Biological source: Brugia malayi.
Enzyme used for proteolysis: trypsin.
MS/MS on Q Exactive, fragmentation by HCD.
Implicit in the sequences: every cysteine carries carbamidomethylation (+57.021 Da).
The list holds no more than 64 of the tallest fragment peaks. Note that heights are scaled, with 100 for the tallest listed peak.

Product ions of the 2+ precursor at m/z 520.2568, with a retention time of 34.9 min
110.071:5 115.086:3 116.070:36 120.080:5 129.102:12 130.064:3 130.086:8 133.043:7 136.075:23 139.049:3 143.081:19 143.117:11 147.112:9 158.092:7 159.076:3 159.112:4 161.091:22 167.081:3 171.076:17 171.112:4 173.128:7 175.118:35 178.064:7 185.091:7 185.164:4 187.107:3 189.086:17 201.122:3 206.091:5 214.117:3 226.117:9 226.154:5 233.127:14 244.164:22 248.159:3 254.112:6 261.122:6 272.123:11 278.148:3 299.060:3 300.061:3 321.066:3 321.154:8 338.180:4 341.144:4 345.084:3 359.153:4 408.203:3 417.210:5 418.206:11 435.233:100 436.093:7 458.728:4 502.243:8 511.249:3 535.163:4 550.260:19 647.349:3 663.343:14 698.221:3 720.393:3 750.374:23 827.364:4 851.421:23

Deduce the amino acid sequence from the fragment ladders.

The neutral mass is 1038.499 Da for the 2+ precursor at m/z 520.2568.

Stepping through the y ions from the C-terminus, beginning from water plus a proton (19.018):
y1 175.118: +156.100 = R
y2 338.180: +163.062 = Y
y3 435.233: +97.053 = P
y4 550.260: +115.027 = D
y5 663.343: +113.083 = L/I
y6 750.374: +87.031 = S
y7 851.421: +101.047 = T
Remainder from the last y ion to MH+: 188.09 = a gap, perhaps S + T

Combined: {188.09}TSLDPYR. These steps give only the mass of each gap. I and L are not distinguished.

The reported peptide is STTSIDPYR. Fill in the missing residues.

ST accounts for the 188.09 gap (calc. 188.080).
The peptide's calculated mass is 1038.498 Da.

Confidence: high
Peak identities: [(136.075, "immonium Y"), (158.092, "y1-17"), (161.091, "a2"), (171.076, "b2-18"), (173.128, "int. SI-28"), (175.118, "y1"), (189.086, "b2"), (201.122, "int. SI"), (233.127, "int. PY-28"), (261.122, "int. PY"), (272.123, "b3-18"), (321.154, "y2-17"), (338.180, "y2"), (359.153, "b4-18"), (417.210, "y7-18^2+"), (418.206, "y3-17"), (435.233, "y3"), (511.249, "precursor-18^2+"), (550.260, "y4"), (663.343, "y5"), (750.374, "y6"), (851.421, "y7")]